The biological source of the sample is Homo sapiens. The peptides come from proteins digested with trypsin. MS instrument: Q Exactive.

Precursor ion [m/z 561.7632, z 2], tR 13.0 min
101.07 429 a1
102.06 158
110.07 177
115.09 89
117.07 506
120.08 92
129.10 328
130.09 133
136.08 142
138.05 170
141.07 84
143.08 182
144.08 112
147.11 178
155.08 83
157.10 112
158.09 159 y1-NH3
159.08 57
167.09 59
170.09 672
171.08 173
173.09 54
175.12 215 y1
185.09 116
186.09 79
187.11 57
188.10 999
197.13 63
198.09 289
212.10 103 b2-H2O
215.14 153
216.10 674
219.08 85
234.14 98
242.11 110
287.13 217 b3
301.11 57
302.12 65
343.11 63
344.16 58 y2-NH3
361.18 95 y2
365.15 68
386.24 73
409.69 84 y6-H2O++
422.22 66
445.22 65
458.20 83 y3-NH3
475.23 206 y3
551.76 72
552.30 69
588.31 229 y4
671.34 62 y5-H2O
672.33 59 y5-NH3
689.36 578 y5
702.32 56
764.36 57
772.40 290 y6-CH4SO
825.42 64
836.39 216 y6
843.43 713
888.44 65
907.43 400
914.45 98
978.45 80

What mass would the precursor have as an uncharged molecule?
In daltons, 1121.512, from (m/z − 1.00728) × 2.

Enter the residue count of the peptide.
It has 9 residues.

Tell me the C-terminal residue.
Arginine (R)

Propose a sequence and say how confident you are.
QTGM(ox)TLNE(cam)R
P(correct): 0.90